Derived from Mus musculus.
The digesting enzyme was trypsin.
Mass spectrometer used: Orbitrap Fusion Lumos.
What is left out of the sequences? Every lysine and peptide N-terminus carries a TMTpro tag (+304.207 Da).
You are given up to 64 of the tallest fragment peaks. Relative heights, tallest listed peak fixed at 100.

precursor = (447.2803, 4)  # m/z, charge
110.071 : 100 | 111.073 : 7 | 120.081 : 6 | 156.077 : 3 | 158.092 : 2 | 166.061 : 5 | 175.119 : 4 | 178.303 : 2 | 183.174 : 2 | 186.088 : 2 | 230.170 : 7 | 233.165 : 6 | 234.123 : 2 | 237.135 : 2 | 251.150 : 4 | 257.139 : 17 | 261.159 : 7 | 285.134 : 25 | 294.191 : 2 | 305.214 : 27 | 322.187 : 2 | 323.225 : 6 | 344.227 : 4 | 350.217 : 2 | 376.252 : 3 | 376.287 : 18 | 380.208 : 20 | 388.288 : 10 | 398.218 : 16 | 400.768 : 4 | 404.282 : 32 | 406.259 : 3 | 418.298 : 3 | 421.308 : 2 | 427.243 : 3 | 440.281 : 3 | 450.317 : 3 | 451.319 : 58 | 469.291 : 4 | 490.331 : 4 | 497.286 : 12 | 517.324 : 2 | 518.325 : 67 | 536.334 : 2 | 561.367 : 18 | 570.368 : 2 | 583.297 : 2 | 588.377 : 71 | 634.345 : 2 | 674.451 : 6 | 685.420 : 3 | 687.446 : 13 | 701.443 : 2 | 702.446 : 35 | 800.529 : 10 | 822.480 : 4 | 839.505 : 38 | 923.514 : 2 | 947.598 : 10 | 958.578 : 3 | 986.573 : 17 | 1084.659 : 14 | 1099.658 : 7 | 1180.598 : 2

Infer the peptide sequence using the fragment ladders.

The precursor's neutral mass is 1785.092 Da, given m/z 447.2803 and charge 4+.

y series, reading in from the C-terminus, initial value water plus a proton (19.018):
y1 451.319: +432.301 = K(+304.21)
y2 588.377: +137.058 = H
y3 687.446: +99.069 = V
y4 800.529: +113.083 = L/I
y5 947.598: +147.069 = F
y6 1084.659: +137.061 = H
Whole peptide (MH+) minus the last y ion: 701.44 = a stretch of undetermined residues

b ladder, read from the N-terminal end, beginning with a proton (1.007):
b1 404.282: +403.275 = V with the terminal +304.21
b2 518.325: +114.043 = N
b4 702.446: +184.121 = a gap that could be A + L/I
b5 839.505: +137.059 = H
b6 986.573: +147.068 = F
b7 1099.658: +113.085 = L/I
Difference between MH+ less water and the last b ion: 668.43 = a stretch of undetermined residues

These singly charged ions give only part of the sequence: VN<gap 184.121>HFLVHK. L = Leu or Ile.

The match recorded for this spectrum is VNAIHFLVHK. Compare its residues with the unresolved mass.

AI weighs 184.121, for the gap of 184.121.
Calculated mass 1785.091 Da; observed 1785.092 Da.

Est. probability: 99%
Explained peaks:
immonium H	110.071
y2	588.377
b2	518.325
y1	451.319
b5	839.505
b4	702.446
b1	404.282
tag ion	305.214
internal HF	285.134
a3	561.367
a1	376.287
b6	986.573
internal HF-CO	257.139
internal IHF	398.218
y6	1084.659
y3	687.446
internal HFLV	497.286
y4	800.529
y5	947.598
immonium H M+1	111.073
b7	1099.658
internal FL	261.159
internal FL-CO	233.165
a4	674.451
immonium F	120.081
y3^2+	344.227
b5-NH3	822.480
a2	490.331
internal IH	251.150
y4^2+	400.768
b4-NH3	685.420
a6	958.578
internal VH	237.135
internal NA-CO	158.092
internal LVH	350.217
y2-H2O	570.368
internal NA	186.088
internal AIH	322.187